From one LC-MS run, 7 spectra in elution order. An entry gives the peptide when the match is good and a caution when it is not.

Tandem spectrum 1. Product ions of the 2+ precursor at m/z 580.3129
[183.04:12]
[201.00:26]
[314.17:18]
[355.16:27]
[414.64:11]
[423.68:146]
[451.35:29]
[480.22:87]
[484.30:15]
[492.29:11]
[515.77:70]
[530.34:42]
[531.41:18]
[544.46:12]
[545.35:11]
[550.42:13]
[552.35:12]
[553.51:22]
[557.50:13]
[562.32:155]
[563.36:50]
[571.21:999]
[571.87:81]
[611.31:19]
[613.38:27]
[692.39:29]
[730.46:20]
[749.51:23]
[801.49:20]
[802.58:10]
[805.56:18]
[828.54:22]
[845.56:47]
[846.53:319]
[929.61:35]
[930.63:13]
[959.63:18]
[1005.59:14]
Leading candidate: EALPK[+8.0142]EEAEK[+8.0142]
Assignment confidence: firm, 99%
Molecular formula: C37[13C]12H82N8[15N]4O19; Mass error: +0.8 ppm; Protein: Large ribosomal subunit protein bL12 (rplL, A6QEJ2)
Assignments:
[183.04:12] <?>
[201.00:26] <?>
[314.17:18] <?>
[355.16:27] <y3>
[414.64:11] <?>
[423.68:146] <y7++>
[451.35:29] <?>
[480.22:87] <y8++>
[484.30:15] <y4>
[492.29:11] <?>
[515.77:70] <y9++>
[530.34:42] <b5-NH3>
[531.41:18] <b5-NH3 iso1>
[544.46:12] <?>
[545.35:11] <?>
[550.42:13] <?>
[552.35:12] <?>
[553.51:22] <?>
[557.50:13] <?>
[562.32:155] <?>
[563.36:50] <?>
[571.21:999] <precursor-H2O++>
[571.87:81] <?>
[611.31:19] <?>
[613.38:27] <y5>
[692.39:29] <?>
[730.46:20] <?>
[749.51:23] <y6>
[801.49:20] <?>
[802.58:10] <?>
[805.56:18] <?>
[828.54:22] <y7-H2O>
[845.56:47] <?>
[846.53:319] <y7>
[929.61:35] <?>
[930.63:13] <?>
[959.63:18] <?>
[1005.59:14] <b9>

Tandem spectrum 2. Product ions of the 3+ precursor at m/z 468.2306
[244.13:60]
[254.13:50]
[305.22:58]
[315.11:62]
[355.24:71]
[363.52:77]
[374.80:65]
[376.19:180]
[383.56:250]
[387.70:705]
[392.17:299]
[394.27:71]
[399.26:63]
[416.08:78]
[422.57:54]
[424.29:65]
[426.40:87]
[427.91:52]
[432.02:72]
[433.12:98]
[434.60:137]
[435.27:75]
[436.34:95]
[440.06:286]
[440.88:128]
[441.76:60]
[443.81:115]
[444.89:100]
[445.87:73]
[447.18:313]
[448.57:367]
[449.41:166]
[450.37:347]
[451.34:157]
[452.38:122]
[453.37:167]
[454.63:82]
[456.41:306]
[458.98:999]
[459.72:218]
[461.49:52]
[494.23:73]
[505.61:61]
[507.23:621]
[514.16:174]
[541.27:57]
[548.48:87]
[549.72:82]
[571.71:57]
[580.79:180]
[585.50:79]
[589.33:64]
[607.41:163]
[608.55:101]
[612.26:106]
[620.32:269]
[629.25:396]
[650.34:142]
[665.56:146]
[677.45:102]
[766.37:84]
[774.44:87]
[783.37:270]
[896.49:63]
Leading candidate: [+57.0215]-GREDNPGIMAASK
Assignment confidence: tentative, 40%
Could also be: GRE[+57.0215]DNPGIMAASK (speculative, 15%); GRED[+57.0215]NPGIMAASK (speculative, 10%)
The fragments leave the site open.
Assignments (best match):
[244.13:60] <?>
[254.13:50] <?>
[305.22:58] <y3>
[315.11:62] <b5++>
[355.24:71] <?>
[363.52:77] <?>
[374.80:65] <?>
[376.19:180] <y4>
[383.56:250] <?>
[387.70:705] <y8++>
[392.17:299] <b7++>
[394.27:71] <?>
[399.26:63] <?>
[416.08:78] <?>
[422.57:54] <?>
[424.29:65] <?>
[426.40:87] <?>
[427.91:52] <?>
[432.02:72] <?>
[433.12:98] <?>
[434.60:137] <?>
[435.27:75] <?>
[436.34:95] <?>
[440.06:286] <?>
[440.88:128] <?>
[441.76:60] <?>
[443.81:115] <?>
[444.89:100] <?>
[445.87:73] <?>
[447.18:313] <?>
[448.57:367] <b8++>
[449.41:166] <?>
[450.37:347] <?>
[451.34:157] <?>
[452.38:122] <?>
[453.37:167] <?>
[454.63:82] <?>
[456.41:306] <?>
[458.98:999] <?>
[459.72:218] <?>
[461.49:52] <?>
[494.23:73] <?>
[505.61:61] <?>
[507.23:621] <y5>
[514.16:174] <b9++>
[541.27:57] <?>
[548.48:87] <?>
[549.72:82] <?>
[571.71:57] <?>
[580.79:180] <?>
[585.50:79] <b11++>
[589.33:64] <?>
[607.41:163] <?>
[608.55:101] <?>
[612.26:106] <b5-NH3>
[620.32:269] <y6>
[629.25:396] <b5>
[650.34:142] <?>
[665.56:146] <?>
[677.45:102] <y7>
[766.37:84] <?>
[774.44:87] <y8>
[783.37:270] <b7>
[896.49:63] <b8>

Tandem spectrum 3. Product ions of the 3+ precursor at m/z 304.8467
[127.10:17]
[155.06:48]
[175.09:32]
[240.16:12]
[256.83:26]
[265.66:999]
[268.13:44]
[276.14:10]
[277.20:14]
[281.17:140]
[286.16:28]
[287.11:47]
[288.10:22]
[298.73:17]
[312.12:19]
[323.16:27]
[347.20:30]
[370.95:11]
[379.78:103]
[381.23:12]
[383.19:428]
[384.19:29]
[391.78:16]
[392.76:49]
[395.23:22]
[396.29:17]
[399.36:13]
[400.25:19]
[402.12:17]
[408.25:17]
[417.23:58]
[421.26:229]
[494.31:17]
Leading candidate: [+26.0157]-AGIDINRK
Assignment confidence: good, 90%
Mass error: -0.6 ppm; Protein: Large ribosomal subunit protein bL20 (rplT, A6QHL2)
Assignments:
[127.10:17] <?>
[155.06:48] <b2>
[175.09:32] <?>
[240.16:12] <?>
[256.83:26] <?>
[265.66:999] <y4++>
[268.13:44] <b3>
[276.14:10] <?>
[277.20:14] <?>
[281.17:140] <?>
[286.16:28] <y2-NH3>
[287.11:47] <?>
[288.10:22] <?>
[298.73:17] <?>
[312.12:19] <?>
[323.16:27] <y5++>
[347.20:30] <?>
[370.95:11] <?>
[379.78:103] <y6++>
[381.23:12] <?>
[383.19:428] <b4>
[384.19:29] <b4 iso1>
[391.78:16] <?>
[392.76:49] <?>
[395.23:22] <?>
[396.29:17] <?>
[399.36:13] <?>
[400.25:19] <?>
[402.12:17] <?>
[408.25:17] <?>
[417.23:58] <y3>
[421.26:229] <?>
[494.31:17] <?>

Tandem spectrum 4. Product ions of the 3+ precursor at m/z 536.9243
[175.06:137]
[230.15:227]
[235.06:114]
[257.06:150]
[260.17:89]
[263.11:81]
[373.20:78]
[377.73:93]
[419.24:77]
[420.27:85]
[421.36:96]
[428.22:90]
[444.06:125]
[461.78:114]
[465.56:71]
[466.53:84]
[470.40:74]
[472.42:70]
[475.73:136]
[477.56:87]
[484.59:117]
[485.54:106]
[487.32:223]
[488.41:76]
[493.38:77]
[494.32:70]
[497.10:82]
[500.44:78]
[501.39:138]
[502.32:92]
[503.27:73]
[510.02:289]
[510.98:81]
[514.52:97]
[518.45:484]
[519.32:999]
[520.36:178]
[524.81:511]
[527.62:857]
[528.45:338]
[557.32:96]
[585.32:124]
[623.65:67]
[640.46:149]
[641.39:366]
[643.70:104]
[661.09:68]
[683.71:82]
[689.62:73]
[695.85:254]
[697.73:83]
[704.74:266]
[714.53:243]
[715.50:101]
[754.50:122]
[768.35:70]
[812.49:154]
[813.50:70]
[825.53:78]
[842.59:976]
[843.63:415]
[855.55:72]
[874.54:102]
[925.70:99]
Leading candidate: TVGHGGDSGSIEDLEK[+8.0142]
Assignment confidence: tentative, 60%
Assignments:
[175.06:137] <?>
[230.15:227] <a3>
[235.06:114] <?>
[257.06:150] <?>
[260.17:89] <?>
[263.11:81] <?>
[373.20:78] <?>
[377.73:93] <y6++>
[419.24:77] <b10-H2O++>
[420.27:85] <?>
[421.36:96] <y7++>
[428.22:90] <b10++>
[444.06:125] <?>
[461.78:114] <?>
[465.56:71] <?>
[466.53:84] <?>
[470.40:74] <y14+++>
[472.42:70] <?>
[475.73:136] <b11-H2O++>
[477.56:87] <?>
[484.59:117] <?>
[485.54:106] <?>
[487.32:223] <?>
[488.41:76] <?>
[493.38:77] <y9++>
[494.32:70] <?>
[497.10:82] <?>
[500.44:78] <?>
[501.39:138] <?>
[502.32:92] <?>
[503.27:73] <?>
[510.02:289] <?>
[510.98:81] <?>
[514.52:97] <?>
[518.45:484] <?>
[519.32:999] <?>
[520.36:178] <?>
[524.81:511] <?>
[527.62:857] <?>
[528.45:338] <?>
[557.32:96] <?>
[585.32:124] <?>
[623.65:67] <?>
[640.46:149] <?>
[641.39:366] <y5>
[643.70:104] <?>
[661.09:68] <?>
[683.71:82] <?>
[689.62:73] <?>
[695.85:254] <?>
[697.73:83] <?>
[704.74:266] <y14++>
[714.53:243] <?>
[715.50:101] <?>
[754.50:122] <y6 or y15++>
[768.35:70] <b9>
[812.49:154] <?>
[813.50:70] <?>
[825.53:78] <?>
[842.59:976] <?>
[843.63:415] <?>
[855.55:72] <b10>
[874.54:102] <?>
[925.70:99] <?>

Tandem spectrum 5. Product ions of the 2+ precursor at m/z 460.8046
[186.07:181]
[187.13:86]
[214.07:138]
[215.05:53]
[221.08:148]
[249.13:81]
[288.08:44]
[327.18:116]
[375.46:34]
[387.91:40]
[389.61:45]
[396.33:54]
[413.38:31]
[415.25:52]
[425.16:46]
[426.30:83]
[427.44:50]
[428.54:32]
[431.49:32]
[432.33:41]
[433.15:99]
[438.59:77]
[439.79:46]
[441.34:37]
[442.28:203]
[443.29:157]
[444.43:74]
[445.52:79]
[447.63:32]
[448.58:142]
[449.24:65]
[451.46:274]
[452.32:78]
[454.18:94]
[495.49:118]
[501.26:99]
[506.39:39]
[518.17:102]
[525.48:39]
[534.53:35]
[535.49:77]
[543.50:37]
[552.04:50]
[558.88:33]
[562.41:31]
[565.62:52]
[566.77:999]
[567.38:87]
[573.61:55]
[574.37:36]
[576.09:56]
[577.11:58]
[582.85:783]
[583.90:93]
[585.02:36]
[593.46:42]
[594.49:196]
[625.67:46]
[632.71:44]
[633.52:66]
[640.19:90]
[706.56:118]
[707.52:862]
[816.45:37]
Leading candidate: NVLVVGLAK[+8.0142]
Assignment confidence: good, 95%
Molecular formula: C36[13C]6H77N9[15N]2O11; Mass error: +0.0 ppm; Protein: UDP-N-acetylmuramoylalanine--D-glutamate ligase (murD, A6QG83)
Assignments:
[186.07:181] <a2>
[187.13:86] <?>
[214.07:138] <b2>
[215.05:53] <?>
[221.08:148] <?>
[249.13:81] <?>
[288.08:44] <?>
[327.18:116] <b3>
[375.46:34] <?>
[387.91:40] <?>
[389.61:45] <?>
[396.33:54] <y4>
[413.38:31] <?>
[415.25:52] <?>
[425.16:46] <?>
[426.30:83] <b4>
[427.44:50] <?>
[428.54:32] <?>
[431.49:32] <?>
[432.33:41] <?>
[433.15:99] <?>
[438.59:77] <?>
[439.79:46] <?>
[441.34:37] <?>
[442.28:203] <?>
[443.29:157] <?>
[444.43:74] <?>
[445.52:79] <?>
[447.63:32] <?>
[448.58:142] <?>
[449.24:65] <?>
[451.46:274] <?>
[452.32:78] <?>
[454.18:94] <?>
[495.49:118] <y5>
[501.26:99] <?>
[506.39:39] <?>
[518.17:102] <?>
[525.48:39] <b5>
[534.53:35] <?>
[535.49:77] <?>
[543.50:37] <?>
[552.04:50] <?>
[558.88:33] <?>
[562.41:31] <?>
[565.62:52] <?>
[566.77:999] <?>
[567.38:87] <?>
[573.61:55] <?>
[574.37:36] <?>
[576.09:56] <?>
[577.11:58] <?>
[582.85:783] <?>
[583.90:93] <?>
[585.02:36] <?>
[593.46:42] <?>
[594.49:196] <y6>
[625.67:46] <?>
[632.71:44] <?>
[633.52:66] <?>
[640.19:90] <?>
[706.56:118] <?>
[707.52:862] <y7>
[816.45:37] <?>

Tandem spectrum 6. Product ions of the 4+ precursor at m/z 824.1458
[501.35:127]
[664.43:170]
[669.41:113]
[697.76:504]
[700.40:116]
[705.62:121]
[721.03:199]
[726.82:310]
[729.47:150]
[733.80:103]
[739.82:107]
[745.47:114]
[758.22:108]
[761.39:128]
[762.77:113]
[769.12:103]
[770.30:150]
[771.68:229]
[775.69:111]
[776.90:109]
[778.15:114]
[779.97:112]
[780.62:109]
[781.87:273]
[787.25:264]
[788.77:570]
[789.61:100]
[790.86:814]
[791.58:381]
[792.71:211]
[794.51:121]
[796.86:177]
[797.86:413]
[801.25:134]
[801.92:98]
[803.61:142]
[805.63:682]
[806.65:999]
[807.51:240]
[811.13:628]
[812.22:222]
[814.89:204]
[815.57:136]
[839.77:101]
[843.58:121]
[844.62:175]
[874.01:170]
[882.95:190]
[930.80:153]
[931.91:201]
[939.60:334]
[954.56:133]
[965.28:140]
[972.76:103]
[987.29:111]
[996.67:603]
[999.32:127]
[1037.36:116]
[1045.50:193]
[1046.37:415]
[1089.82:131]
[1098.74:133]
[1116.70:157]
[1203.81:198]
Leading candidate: DGEDFK[+8.0142]R[+10.0083]PSSVSGSIPSINVSGSQDNNTTNR[+10.0083]
Assignment confidence: firm, 99%
Molecular formula: C114[13C]18H213N33[15N]10O54; Mass error: -0.3 ppm; Protein: Penicillin binding protein 2 (pbpB, A0A0H3KCS5)
Assignments:
[501.35:127] <y4>
[664.43:170] <?>
[669.41:113] <?>
[697.76:504] <b20+++>
[700.40:116] <b6>
[705.62:121] <?>
[721.03:199] <?>
[726.82:310] <b21+++>
[729.47:150] <y6>
[733.80:103] <?>
[739.82:107] <?>
[745.47:114] <?>
[758.22:108] <?>
[761.39:128] <?>
[762.77:113] <?>
[769.12:103] <?>
[770.30:150] <?>
[771.68:229] <?>
[775.69:111] <?>
[776.90:109] <?>
[778.15:114] <?>
[779.97:112] <?>
[780.62:109] <?>
[781.87:273] <?>
[787.25:264] <?>
[788.77:570] <?>
[789.61:100] <?>
[790.86:814] <b15++>
[791.58:381] <?>
[792.71:211] <?>
[794.51:121] <?>
[796.86:177] <?>
[797.86:413] <?>
[801.25:134] <?>
[801.92:98] <?>
[803.61:142] <?>
[805.63:682] <?>
[806.65:999] <?>
[807.51:240] <?>
[811.13:628] <?>
[812.22:222] <?>
[814.89:204] <?>
[815.57:136] <?>
[839.77:101] <?>
[843.58:121] <?>
[844.62:175] <?>
[874.01:170] <?>
[882.95:190] <b17++>
[930.80:153] <?>
[931.91:201] <?>
[939.60:334] <b18++>
[954.56:133] <?>
[965.28:140] <?>
[972.76:103] <?>
[987.29:111] <?>
[996.67:603] <b19++>
[999.32:127] <?>
[1037.36:116] <?>
[1045.50:193] <?>
[1046.37:415] <b20++>
[1089.82:131] <b21++>
[1098.74:133] <?>
[1116.70:157] <?>
[1203.81:198] <?>

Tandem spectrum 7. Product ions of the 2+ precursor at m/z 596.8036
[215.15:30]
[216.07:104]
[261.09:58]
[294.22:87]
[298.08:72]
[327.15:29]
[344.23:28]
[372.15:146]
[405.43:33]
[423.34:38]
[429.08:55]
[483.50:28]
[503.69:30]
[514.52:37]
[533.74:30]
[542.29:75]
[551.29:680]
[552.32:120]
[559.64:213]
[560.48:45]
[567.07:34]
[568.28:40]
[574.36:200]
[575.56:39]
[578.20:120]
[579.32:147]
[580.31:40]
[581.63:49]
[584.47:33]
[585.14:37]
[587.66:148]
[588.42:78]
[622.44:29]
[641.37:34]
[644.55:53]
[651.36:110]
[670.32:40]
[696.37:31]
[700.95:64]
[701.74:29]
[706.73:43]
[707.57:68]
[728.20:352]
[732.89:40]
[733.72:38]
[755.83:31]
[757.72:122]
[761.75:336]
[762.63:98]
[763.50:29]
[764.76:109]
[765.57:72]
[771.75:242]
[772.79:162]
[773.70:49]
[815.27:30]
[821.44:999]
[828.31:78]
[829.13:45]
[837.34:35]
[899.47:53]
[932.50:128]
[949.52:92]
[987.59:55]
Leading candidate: [+57.0215]-WQGLVEEFK
Assignment confidence: fair, 75%
Assignments:
[215.15:30] <?>
[216.07:104] <a1>
[261.09:58] <?>
[294.22:87] <y2>
[298.08:72] <?>
[327.15:29] <?>
[344.23:28] <a2>
[372.15:146] <b2>
[405.43:33] <?>
[423.34:38] <y3>
[429.08:55] <?>
[483.50:28] <?>
[503.69:30] <?>
[514.52:37] <?>
[533.74:30] <?>
[542.29:75] <b4>
[551.29:680] <?>
[552.32:120] <y4>
[559.64:213] <?>
[560.48:45] <?>
[567.07:34] <?>
[568.28:40] <?>
[574.36:200] <?>
[575.56:39] <?>
[578.20:120] <?>
[579.32:147] <?>
[580.31:40] <?>
[581.63:49] <?>
[584.47:33] <?>
[585.14:37] <?>
[587.66:148] <precursor-H2O++>
[588.42:78] <?>
[622.44:29] <?>
[641.37:34] <b5>
[644.55:53] <?>
[651.36:110] <y5>
[670.32:40] <?>
[696.37:31] <?>
[700.95:64] <?>
[701.74:29] <?>
[706.73:43] <?>
[707.57:68] <?>
[728.20:352] <?>
[732.89:40] <?>
[733.72:38] <?>
[755.83:31] <?>
[757.72:122] <?>
[761.75:336] <?>
[762.63:98] <?>
[763.50:29] <?>
[764.76:109] <?>
[765.57:72] <?>
[771.75:242] <?>
[772.79:162] <?>
[773.70:49] <?>
[815.27:30] <?>
[821.44:999] <y7>
[828.31:78] <?>
[829.13:45] <?>
[837.34:35] <?>
[899.47:53] <b7>
[932.50:128] <y8-NH3>
[949.52:92] <y8>
[987.59:55] <?>

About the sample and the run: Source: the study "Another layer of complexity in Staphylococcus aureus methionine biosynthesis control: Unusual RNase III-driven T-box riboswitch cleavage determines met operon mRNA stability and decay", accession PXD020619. Material from Staphylococcus aureus subsp. aureus str. Newman was analysed. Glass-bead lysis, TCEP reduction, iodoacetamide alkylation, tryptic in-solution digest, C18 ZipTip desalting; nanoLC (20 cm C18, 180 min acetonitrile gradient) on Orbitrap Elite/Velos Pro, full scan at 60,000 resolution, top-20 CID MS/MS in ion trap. Proteins were subjected to digestion with trypsin. MS/MS fragmentation: CID. MS2 resolution: low (0.5 m/z tolerance).